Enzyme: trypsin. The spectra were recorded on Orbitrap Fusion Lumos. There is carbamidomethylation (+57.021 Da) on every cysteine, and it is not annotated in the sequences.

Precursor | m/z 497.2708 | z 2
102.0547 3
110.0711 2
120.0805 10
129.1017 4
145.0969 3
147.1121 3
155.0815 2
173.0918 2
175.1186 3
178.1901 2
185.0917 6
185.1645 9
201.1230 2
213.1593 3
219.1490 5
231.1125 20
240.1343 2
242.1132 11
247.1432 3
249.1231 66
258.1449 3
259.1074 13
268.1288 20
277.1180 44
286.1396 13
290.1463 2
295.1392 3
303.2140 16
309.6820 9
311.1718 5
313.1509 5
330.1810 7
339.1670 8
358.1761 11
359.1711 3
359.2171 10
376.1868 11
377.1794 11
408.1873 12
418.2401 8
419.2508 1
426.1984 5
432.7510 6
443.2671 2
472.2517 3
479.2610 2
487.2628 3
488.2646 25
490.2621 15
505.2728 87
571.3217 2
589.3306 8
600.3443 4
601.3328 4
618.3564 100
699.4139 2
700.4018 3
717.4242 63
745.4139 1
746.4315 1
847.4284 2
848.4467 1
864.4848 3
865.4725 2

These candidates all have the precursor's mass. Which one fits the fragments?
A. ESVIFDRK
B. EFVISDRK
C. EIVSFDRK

EFVISDRK, labeled B. Matched ions (b and y): 6 for A, 13 for B and 6 for C.

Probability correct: 0.99
Ion assignments: y(1) (147.11), y(2) (303.21), y(3) (418.24), y(4) (505.27), y(5) (618.36), y(5)^2 (309.68), y(6) (717.42), y(6)^2 (359.22), y(7) (864.48), y(7)^2 (432.75), b(2) (277.12), b(3) (376.19), b(7) (847.43), y(1)-H2O (129.10), y(4)-H2O (487.26), y(5)-H2O (600.34), y(5)-NH3 (601.33), y(6)-H2O (699.41), y(6)-NH3 (700.40), b(2)-H2O (259.11), b(3)-H2O (358.18), a(1) (102.05), a(2) (249.12), precursor-H2O^2 (488.26), internal-VI-CO (185.16), internal-IS (201.12), internal-VI (213.16), internal-FV-CO (219.15), internal-FV (247.14), internal-ISDR (472.25), immonium F (120.08)